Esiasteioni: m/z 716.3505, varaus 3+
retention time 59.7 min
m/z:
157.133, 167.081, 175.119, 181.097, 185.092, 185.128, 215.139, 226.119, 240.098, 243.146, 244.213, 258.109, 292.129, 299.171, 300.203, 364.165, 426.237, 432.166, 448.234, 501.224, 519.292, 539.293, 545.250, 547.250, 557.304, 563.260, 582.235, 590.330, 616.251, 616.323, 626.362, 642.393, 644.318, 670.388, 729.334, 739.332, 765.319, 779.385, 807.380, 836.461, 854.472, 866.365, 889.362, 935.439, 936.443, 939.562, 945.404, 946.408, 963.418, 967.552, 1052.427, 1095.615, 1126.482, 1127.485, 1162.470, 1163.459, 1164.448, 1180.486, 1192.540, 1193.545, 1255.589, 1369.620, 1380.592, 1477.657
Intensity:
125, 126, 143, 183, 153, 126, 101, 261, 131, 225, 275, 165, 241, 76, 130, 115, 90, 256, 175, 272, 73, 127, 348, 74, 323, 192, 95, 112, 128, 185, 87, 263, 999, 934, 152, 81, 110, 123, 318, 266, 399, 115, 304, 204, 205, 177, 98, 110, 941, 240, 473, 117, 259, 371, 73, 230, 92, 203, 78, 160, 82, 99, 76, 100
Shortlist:
#1 RIDATIPSIQYC(cam)LDHGC(cam)K	0.99
Elemental formula: C91H147N27O29S2; Mass error: -0.1 ppm; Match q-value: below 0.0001; From protein: Phosphoglycerate kinase (EHI_188180, C4M192); Taxon: Entamoeba histolytica; Measured neutral mass: 2146.030 Da; Residues whose order the peaks leave open: R1-T5, G16-K18
Peak annotations: 364.165 = y3+, 501.224 = y4+, 616.251 = y5+, 729.334 = y6+, 889.362 = y7+, 1052.427 = y8+, 1180.486 = y9+, 1380.592 = y11+, 1477.657 = y12+, 739.332 = y12++, 557.304 = b5+, 670.388 = b6+, 854.472 = b8+, 967.552 = b9+, 1095.615 = b10+, 1162.470 = y9-H2O+, 1163.459 = y9-NH3+, 582.235 = y9-NH3++, 539.293 = b5-H2O+, 836.461 = b8-H2O+, 642.393 = a6+, 939.562 = a9+, 426.237 = internal-PSIQ

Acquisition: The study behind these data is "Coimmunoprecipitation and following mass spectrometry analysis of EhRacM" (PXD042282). Origin (species): Entamoeba histolytica HM-1:IMSS. Proteolytic enzyme: trypsin. Measured on Orbitrap Fusion Lumos.